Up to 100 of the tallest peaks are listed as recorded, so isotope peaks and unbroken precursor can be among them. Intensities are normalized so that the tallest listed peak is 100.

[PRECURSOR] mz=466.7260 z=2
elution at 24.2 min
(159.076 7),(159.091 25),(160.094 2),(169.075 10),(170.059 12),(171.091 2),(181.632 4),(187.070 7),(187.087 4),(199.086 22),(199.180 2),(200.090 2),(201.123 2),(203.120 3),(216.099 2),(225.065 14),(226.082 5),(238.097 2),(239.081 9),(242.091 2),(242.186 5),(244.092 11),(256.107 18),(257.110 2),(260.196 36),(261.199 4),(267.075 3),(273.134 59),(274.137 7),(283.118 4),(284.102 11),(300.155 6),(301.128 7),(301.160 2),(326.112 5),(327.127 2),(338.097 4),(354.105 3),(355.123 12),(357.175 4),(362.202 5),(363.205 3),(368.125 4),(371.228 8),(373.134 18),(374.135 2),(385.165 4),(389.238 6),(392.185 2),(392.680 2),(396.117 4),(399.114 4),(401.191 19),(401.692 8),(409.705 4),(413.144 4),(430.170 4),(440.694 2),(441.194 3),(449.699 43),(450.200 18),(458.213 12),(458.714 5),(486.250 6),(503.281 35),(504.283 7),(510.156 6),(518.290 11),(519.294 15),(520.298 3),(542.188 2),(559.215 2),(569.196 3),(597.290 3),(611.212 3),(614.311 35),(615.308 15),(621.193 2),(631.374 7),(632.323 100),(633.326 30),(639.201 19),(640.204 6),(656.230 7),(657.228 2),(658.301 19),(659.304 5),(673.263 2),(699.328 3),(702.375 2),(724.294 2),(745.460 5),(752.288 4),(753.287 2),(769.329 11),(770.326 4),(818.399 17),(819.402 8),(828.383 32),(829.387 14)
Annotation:
ion	m/z
y5	632.323
a2	273.134
y2	260.196
y5-H2O	614.311
y4	503.281
y5 M+1	633.326
imm. W	159.091
y6-NH3++	401.191
internal ENE	373.134
y6	818.399
prec-NH3++	458.213
internal ENE-H2O	355.123
internal EN	244.092
b2-NH3	284.102
y3-H2O	371.228
y6 M+1	819.402
y6-NH3++ M+1	401.692
a2 M+1	274.137
b2	301.128
y4 M+1	504.283
b5-NH3	656.230
y3	389.238
y4-NH3	486.250
internal EN-H2O	226.082
prec-NH3++ M+1	458.714
y2-H2O	242.186
internal NEL	357.175
b3-NH3	413.144
b3	430.170
b2-H2O	283.118
y2 M+1	261.199
y6++	409.705
internal WENE	559.215
b5-NH3 M+1	657.228
imm. W M+1	160.094
internal ENE M+1	374.135
internal EN-CO	216.099
Possible peptides: {"NWENELK": "99%"}
Error: -2.7 ppm; Share of listed intensity explained: 55%; Cleavages seen: 5 of 6; Observed mass: 931.437 Da; Residues the ladder does not order: L6-K7

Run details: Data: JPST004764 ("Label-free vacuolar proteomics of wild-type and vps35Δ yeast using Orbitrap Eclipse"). This one is from Saccharomyces cerevisiae. Experimental condition: strain: BY4741; material: isolated vacuoles; genotype: vps35 deletion; time: stationary phase. Protease for the digest: trypsin. Instrument: Orbitrap Eclipse, HCD.